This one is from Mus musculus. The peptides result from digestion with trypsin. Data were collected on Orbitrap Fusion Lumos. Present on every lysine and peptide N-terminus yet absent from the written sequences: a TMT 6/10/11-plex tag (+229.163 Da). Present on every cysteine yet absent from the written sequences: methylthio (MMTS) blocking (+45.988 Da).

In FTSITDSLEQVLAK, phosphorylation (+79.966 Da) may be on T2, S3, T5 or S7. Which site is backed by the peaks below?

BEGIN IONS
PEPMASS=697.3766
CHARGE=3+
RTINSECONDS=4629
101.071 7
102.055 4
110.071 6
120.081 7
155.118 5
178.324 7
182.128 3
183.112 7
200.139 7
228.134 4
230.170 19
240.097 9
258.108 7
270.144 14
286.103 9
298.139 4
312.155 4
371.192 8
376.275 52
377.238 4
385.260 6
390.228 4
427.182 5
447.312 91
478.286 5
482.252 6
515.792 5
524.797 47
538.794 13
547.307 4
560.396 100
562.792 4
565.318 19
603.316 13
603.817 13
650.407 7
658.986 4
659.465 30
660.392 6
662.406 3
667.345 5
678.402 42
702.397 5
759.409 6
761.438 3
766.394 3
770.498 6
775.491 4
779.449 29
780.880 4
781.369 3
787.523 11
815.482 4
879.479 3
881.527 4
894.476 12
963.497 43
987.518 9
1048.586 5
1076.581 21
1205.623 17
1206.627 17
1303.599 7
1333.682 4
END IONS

A fit to b5 at 779.449 and b6 at 894.476 is obtained with S7 and not with T5. ion(s): b3 at 565.318, b4 at 678.402 and b5 at 779.449 | fits: S7 | does not fit: S3. On the basis of b3 at 565.318, b4 at 678.402 and b5 at 779.449, the site that fits is S7, not T2. The modified residue is S7: FTSITDS(+79.97)LEQVLAK.

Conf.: near certain
Peak annotations: immonium Q 101.071 | immonium E 102.055 | immonium F 120.081 | int(QV-28) 200.139 | int(QV) 228.134 | tag ion 230.170 | int(EQ-18) 240.097 | int(EQ) 258.108 | int(LEQ) 371.192 | y1 376.275 | b1 377.238 | y2 447.312 | b2 478.286 | b3-18 547.307 | y3 560.396 | b3 565.318 | a4 650.407 | y4 659.465 | b4-18 660.392 | b4 678.402 | b5-18 761.438 | y5-17 770.498 | b5 779.449 | y5 787.523 | b6 894.476 | b7-98 963.497 | b8-98 1076.581 | b9-98 1205.623 | b9-98 iso1 1206.627 | b9 1303.599 | b10-98 1333.682